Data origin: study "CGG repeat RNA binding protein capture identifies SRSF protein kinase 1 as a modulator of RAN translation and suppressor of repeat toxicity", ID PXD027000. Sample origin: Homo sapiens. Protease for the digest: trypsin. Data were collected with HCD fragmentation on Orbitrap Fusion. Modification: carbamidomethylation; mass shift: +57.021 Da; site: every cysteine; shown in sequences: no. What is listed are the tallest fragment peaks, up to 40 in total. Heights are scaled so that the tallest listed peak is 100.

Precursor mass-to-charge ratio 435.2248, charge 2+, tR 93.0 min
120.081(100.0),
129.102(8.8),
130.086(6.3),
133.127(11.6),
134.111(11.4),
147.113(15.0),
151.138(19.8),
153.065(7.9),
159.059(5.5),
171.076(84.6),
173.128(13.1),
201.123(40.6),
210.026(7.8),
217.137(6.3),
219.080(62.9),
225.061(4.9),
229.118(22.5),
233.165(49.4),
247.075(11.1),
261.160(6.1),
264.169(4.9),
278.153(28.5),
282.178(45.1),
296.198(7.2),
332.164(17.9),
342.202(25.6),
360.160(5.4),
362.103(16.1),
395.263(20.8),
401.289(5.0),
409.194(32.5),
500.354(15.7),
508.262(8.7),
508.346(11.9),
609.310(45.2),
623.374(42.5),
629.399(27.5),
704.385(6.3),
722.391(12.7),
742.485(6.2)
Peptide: DMDIIMK[Label:2H(4)] 99%
Mods: a SILAC label on K7; Chemical formula: C36H60[2H]4N8O12S2; Calculated mass: 868.4336 Da; Precursor mass error: +1.6 ppm; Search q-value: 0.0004; Observed mass: 868.435 Da
Assigned peaks: y1-H2O 133.127 | y1-NH3 134.111 | y1 151.138 | a2 219.080 | b2 247.075 | y2-H2O 264.169 | y2 282.178 | int. DII 342.202 | int. MDI 360.160 | b3 362.103 | y3 395.263 | y4 508.346 | y5 623.374